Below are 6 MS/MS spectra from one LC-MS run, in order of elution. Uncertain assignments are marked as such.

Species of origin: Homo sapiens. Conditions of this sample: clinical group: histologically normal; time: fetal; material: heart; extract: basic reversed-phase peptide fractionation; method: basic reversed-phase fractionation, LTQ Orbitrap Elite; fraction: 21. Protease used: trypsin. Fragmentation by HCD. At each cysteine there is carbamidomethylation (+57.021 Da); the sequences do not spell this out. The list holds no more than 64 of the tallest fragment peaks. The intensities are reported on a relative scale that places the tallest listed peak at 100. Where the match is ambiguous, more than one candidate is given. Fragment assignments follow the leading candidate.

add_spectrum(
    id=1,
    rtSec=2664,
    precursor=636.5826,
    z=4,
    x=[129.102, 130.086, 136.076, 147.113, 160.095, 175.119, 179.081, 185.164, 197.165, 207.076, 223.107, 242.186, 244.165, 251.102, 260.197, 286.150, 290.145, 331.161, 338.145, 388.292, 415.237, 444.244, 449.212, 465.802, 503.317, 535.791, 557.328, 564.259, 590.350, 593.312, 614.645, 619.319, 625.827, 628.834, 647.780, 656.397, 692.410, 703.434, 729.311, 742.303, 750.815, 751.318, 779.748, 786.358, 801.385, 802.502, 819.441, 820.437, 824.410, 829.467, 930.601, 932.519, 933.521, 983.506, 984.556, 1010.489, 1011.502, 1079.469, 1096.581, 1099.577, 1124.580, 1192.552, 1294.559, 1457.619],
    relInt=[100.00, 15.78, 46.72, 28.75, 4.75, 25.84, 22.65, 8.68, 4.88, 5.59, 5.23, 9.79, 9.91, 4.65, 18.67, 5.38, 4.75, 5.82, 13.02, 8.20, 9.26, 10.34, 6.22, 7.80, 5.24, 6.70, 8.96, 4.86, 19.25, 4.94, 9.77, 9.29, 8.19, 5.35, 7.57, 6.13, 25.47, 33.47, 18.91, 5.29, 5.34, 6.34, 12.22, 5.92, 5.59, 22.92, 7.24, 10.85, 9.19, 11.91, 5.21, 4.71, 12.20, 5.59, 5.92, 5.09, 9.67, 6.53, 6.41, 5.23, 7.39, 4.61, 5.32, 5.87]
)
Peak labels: {"y(1) +K": 147.113, "y(2) +L": 260.197, "y(3) +K": 388.292, "y(4) +D": 503.317, "y(5) +S": 590.350, "y(6) +L": 703.434, "y(7) +V": 802.502, "y(8) +K": 930.601, "y(8)++": 465.802, "y(19)+++": 779.748, "b(1) +[Carbamyl]-Y": 207.076, "b(11)++": 750.815, "y(1)-H2O": 129.102, "y(1)-NH3": 130.086, "y(2)-H2O": 242.186, "b(11)-NH3++": 742.303, "a(1)": 179.081, "internal SDK": 331.161, "internal LSDK": 444.244, "internal RYE": 449.212, "Imm-Y": 136.076, "b(11)++ M+1": 751.318}
Best match: [Carbamyl]-YSQKEDRYEEEIKVLSDKLK (confidence 0.99)
PTMs: carbamylation on the N-terminus | Formula: C111H179N29O39 | Precursor error: +3.8 ppm | From protein: Tropomyosin alpha-1 chain (TPM1, P09493) | Residues the ladder does not order: S2-E11

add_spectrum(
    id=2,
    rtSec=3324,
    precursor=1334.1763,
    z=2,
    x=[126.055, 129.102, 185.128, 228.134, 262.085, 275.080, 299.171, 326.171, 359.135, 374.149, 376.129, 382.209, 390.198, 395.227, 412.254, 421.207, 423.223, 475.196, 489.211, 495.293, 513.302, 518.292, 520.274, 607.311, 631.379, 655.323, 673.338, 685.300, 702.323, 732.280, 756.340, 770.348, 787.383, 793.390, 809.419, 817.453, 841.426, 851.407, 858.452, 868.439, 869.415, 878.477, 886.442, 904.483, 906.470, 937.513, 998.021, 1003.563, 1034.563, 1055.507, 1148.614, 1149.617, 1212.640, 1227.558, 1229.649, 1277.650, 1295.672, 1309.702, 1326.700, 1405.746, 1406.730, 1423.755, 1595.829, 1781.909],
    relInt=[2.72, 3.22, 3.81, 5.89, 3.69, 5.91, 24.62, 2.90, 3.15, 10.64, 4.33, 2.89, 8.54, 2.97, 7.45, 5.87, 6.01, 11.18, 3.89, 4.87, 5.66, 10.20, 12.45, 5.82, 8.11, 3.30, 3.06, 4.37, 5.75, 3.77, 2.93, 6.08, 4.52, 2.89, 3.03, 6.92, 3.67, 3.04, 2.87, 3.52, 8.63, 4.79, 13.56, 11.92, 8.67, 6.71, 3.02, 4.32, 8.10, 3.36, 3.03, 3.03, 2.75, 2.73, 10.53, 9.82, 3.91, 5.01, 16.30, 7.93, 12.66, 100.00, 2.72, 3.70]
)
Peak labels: {"y(3) +NEK": 390.198, "y(4) +K": 518.292, "y(5) +L": 631.379, "y(6) +W": 817.453, "y(7) +S": 904.483, "y(8) +V": 1003.563, "y(10) +PE": 1229.649, "y(11) +P": 1326.700, "y(12) +P": 1423.755, "b(2) +AL": 185.128, "b(3) +N": 299.171, "b(4) +L": 412.254, "b(5) +T": 513.302, "b(6) +C": 673.338, "b(7) +N": 787.383, "b(8) +V": 886.442, "y(1)-H2O": 129.102, "y(10)-NH3": 1212.640, "y(12)-H2O": 1405.746, "y(12)-NH3": 1406.730, "b(4)-NH3": 395.227, "b(5)-H2O": 495.293, "b(6)-H2O": 655.323, "b(7)-NH3": 770.348, "b(8)-H2O": 868.439, "b(8)-NH3": 869.415, "b(9)-NH3": 1055.507, "b(11)-NH3": 1227.558, "a(8)": 858.452, "internal LN": 228.134, "internal TC": 262.085, "internal CN": 275.080, "internal PEV": 326.171, "internal WGD": 359.135, "internal CNV": 374.149, "internal TCN": 376.129, "internal PPPE": 421.207, "internal PPEV": 423.223, "internal TCNV": 475.196, "internal NLTC": 489.211, "internal PPPEV": 520.274, "internal PPPEVS": 607.311}
Best match: ALNLTCNVWGDPPPEVSWLKNEK (confidence 0.99)
PTMs: only the fixed ones | Formula: C120H183N31O36S | Precursor error: +8.2 ppm | From protein: Myomesin-1 (MYOM1, P52179) | Residues the ladder does not order: A1-L2, W9-D11, P14-E15, N21-K23

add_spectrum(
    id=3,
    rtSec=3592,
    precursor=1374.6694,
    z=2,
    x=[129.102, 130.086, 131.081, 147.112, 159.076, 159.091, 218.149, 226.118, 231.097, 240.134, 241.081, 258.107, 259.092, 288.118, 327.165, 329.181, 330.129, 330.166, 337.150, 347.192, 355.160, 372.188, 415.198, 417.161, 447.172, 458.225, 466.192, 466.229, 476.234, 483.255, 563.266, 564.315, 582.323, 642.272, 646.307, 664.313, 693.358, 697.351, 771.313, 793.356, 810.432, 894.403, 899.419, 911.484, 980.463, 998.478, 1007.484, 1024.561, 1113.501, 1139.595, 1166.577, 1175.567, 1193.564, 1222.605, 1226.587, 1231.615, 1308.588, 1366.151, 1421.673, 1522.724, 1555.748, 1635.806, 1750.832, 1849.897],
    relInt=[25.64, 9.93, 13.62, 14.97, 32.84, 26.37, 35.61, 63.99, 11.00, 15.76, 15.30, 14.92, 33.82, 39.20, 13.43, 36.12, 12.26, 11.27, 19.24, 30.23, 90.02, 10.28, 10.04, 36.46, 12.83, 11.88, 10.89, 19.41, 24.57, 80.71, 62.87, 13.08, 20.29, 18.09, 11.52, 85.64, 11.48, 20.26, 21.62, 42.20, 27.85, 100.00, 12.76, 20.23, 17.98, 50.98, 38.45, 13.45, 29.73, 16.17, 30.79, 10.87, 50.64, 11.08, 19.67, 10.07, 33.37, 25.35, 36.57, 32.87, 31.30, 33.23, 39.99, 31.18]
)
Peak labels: {"y(1) +K": 147.112, "y(2) +A": 218.149, "y(3) +E": 347.192, "y(4) +E": 476.234, "y(5) +S": 563.266, "y(6) +T": 664.313, "y(7) +E": 793.356, "y(8) +T": 894.403, "y(9) +L": 1007.484, "y(10) +W": 1193.564, "y(11) +D": 1308.588, "y(12) +L": 1421.673, "y(13) +T": 1522.724, "y(14) +L": 1635.806, "y(15) +D": 1750.832, "y(16) +V": 1849.897, "y(20)++": 1166.577, "b(2) +SA": 159.076, "b(3) +E": 288.118, "b(4) +E": 417.161, "b(6) +PQ": 642.272, "b(7) +E": 771.313, "b(9) +KV": 998.478, "b(10) +D": 1113.501, "b(11) +L": 1226.587, "b(14) +TLD": 1555.748, "y(1)-H2O": 129.102, "y(1)-NH3": 130.086, "y(3)-H2O": 329.181, "y(3)-NH3": 330.166, "y(4)-H2O": 458.225, "y(6)-H2O": 646.307, "b(9)-H2O": 980.463, "a(2)": 131.081, "p-NH3++": 1366.151, "internal PQ": 226.118, "internal TE": 231.097, "internal EE-H2O": 241.081, "internal QE": 258.107, "internal EE": 259.092, "internal AEE": 330.129, "internal EPQ-H2O": 337.150, "internal EPQ": 355.160, "internal LDW": 415.198, "internal ETSE": 447.172, "internal PQEK": 483.255, "internal PQEKV": 582.323, "internal PQEKVD": 697.351, "Imm-W": 159.091}
Best match: SAEEPQEKVDLTLDWLTETSEEAK (confidence 0.99)
PTMs: none | Formula: C118H186N28O47 | Precursor error: +7.9 ppm | From protein: Nuclear autoantigenic sperm protein (NASP, P49321) | Residues the ladder does not order: S1-A2, P5-Q6

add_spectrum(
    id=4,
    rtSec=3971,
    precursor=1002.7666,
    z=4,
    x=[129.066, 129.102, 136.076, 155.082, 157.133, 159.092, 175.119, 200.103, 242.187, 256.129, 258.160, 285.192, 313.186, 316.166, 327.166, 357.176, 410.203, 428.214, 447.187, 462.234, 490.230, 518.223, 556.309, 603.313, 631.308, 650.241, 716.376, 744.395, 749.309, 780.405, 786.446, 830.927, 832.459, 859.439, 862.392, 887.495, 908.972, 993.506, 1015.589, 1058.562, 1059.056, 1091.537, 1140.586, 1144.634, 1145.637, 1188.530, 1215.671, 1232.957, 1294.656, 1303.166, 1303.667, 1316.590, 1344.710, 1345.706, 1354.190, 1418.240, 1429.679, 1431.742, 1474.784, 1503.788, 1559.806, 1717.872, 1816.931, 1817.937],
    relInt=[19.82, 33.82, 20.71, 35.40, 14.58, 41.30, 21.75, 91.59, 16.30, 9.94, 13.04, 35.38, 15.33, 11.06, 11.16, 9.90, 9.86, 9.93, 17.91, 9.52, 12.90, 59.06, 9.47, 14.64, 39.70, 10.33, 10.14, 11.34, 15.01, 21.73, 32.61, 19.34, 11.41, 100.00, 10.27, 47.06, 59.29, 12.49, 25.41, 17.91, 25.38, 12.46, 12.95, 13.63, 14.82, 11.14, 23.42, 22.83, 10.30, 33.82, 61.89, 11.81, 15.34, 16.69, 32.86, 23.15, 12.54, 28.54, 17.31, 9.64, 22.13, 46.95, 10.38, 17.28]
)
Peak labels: {"y(1) +R": 175.119, "y(7)": 786.446, "y(8) +T": 887.495, "y(9) +K": 1015.589, "y(10) +E": 1144.634, "y(11) +A": 1215.671, "y(12) +E": 1344.710, "y(13) +S": 1431.742, "y(13)++": 716.376, "y(15) +GA": 1559.806, "y(15)++": 780.405, "y(16)++ +T": 830.927, "y(17) +G": 1717.872, "y(17)++": 859.439, "y(18) +V": 1816.931, "y(18)++": 908.972, "y(20)++ +LW": 1058.562, "y(25)++": 1303.166, "b(2) +AG": 129.066, "b(3) +A": 200.103, "b(4) +L": 313.186, "b(5) +N[Deamidated]": 428.214, "y(19)-NH3++": 993.506, "y(25)-NH3++": 1294.656, "b(5)-H2O": 410.203, "a(4)": 285.192, "internal LK": 242.187, "internal PSA": 256.129, "internal PSAA": 327.166, "internal GALN[Deamidated]": 357.176, "internal PSAAY": 490.230, "internal PSAAYL": 603.313, "Imm-Y": 136.076, "Imm-W": 159.092, "y(20)++ M+1": 1059.056, "y(10) M+1": 1145.637, "y(25)++ M+1": 1303.667, "y(12) M+1": 1345.706, "y(18) M+1": 1817.937}
Best match: AGALN[Deamidated]SNDAFVLKTPSAAYLWVGTGASEAEKTGAQELLR (confidence 0.70); else AGALNSN[Deamidated]DAFVLKTPSAAYLWVGTGASEAEKTGAQELLR (confidence 0.10); else AGALNSNDAFVLKTPSAAYLWVGTGASEAEKTGAQELLR at M+1 (confidence 0.05)
From protein: Gelsolin (GSN, P06396)

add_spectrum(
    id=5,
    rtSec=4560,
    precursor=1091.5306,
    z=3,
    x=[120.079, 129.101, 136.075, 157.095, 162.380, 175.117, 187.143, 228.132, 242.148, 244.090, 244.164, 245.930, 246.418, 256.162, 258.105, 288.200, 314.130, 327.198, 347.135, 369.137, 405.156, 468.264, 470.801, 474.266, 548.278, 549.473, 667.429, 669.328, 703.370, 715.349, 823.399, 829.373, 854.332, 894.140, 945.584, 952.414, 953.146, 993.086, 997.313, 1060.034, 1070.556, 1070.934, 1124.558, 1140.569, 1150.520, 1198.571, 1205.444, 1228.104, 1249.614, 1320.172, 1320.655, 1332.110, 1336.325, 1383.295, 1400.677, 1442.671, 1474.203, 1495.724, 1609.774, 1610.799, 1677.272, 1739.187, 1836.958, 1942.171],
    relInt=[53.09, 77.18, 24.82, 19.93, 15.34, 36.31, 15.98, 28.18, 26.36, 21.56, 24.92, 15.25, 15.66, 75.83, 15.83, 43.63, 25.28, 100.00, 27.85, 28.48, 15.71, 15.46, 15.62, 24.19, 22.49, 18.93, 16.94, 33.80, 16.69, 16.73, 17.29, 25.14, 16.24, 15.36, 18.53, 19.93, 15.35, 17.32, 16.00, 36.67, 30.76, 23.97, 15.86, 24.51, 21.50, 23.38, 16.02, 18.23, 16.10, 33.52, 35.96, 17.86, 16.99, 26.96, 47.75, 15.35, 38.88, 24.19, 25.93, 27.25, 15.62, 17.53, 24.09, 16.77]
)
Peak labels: {"y(1) +R": 175.117, "y(2) +L": 288.200, "y(5) +HED": 669.328, "y(14)": 1495.724, "y(15) +N": 1609.774, "b(1) +[Carbamyl]-L": 157.095, "b(2) +V": 256.162, "b(3) +A": 327.198, "b(4) +F": 474.266, "a(1)": 129.101, "internal FCP": 405.156, "Imm-F": 120.079}
Best match: [Carbamyl]-LVAFCPFASSQVALENANAVSEGVVHEDLR (confidence 0.90)
PTMs: carbamylation on the N-terminus | Formula: C142H222N40O47S | Precursor error: -7.1 ppm | From protein: Nucleolar protein 56 (NOP56, O00567) | Residues the ladder does not order: C5-E15, A17-V25, H26-D28

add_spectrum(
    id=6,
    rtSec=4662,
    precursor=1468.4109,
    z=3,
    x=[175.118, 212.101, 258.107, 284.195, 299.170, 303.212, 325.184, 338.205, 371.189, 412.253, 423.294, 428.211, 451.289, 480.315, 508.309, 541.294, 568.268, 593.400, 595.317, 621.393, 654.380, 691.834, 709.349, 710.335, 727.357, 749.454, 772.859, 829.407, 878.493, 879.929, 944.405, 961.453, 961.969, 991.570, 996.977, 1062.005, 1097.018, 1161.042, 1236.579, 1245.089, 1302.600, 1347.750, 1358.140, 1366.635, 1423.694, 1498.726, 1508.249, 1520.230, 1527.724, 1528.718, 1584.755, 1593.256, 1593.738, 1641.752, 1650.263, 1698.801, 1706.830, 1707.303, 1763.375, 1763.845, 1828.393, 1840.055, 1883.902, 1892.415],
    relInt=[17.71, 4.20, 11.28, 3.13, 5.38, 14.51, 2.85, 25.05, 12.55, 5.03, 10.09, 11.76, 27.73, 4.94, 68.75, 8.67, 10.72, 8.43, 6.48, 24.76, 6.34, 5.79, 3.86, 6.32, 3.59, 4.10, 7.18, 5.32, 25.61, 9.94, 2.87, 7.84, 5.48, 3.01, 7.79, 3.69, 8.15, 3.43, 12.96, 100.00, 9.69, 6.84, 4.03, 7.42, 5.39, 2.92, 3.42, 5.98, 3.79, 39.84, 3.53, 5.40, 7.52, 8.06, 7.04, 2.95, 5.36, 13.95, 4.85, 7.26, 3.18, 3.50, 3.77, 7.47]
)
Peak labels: {"y(1) +R": 175.118, "y(2) +K": 303.212, "y(4) +YE": 595.317, "y(11)++": 772.859, "y(12)++ +I": 829.407, "y(13)++ +T": 879.929, "y(14)++ +Y": 961.453, "y(15)++ +A": 996.977, "y(17)++ +AE": 1097.018, "y(18)++ +Q": 1161.042, "y(20)++ +PA": 1245.089, "y(21)++ +D": 1302.600, "y(22)++ +Q": 1366.635, "y(25)++ +PNI": 1528.718, "y(26)++ +E": 1593.256, "y(27)++ +N": 1650.263, "b(3) +[Gln->pyro-Glu]-QIL": 338.205, "b(4) +L": 451.289, "b(5) +G": 508.309, "b(6) +I": 621.393, "b(7) +Q": 749.454, "b(8) +E": 878.493, "b(9) +L": 991.570, "b(12) +LNE": 1347.750, "y(20)-NH3++": 1236.579, "y(27)-NH3++": 1641.752, "a(4)": 423.294, "a(5)": 480.315, "a(6)": 593.400, "internal PN": 212.101, "internal QE": 258.107, "internal LLG": 284.195, "internal GIQ": 299.170, "internal PNI": 325.184, "internal IQE": 371.189, "internal LGIQ": 412.253, "internal GIQE": 428.211, "internal PNIQD": 568.268}
Best match: [Gln->pyro-Glu]-QILLGIQELLNEPNIQDPAQAEAYTIYCQNRVEYEKR (confidence 0.99)
PTMs: cyclisation to pyroglutamate on the N-terminus | Formula: C194H304N52O63S | Precursor error: +4.7 ppm | From protein: SUMO-conjugating enzyme UBC9 (UBE2I, P63279) | Residues the ladder does not order: Q1-L3, P13-I15, P18-A19, A21-E22, Y27-E33, Y34-E35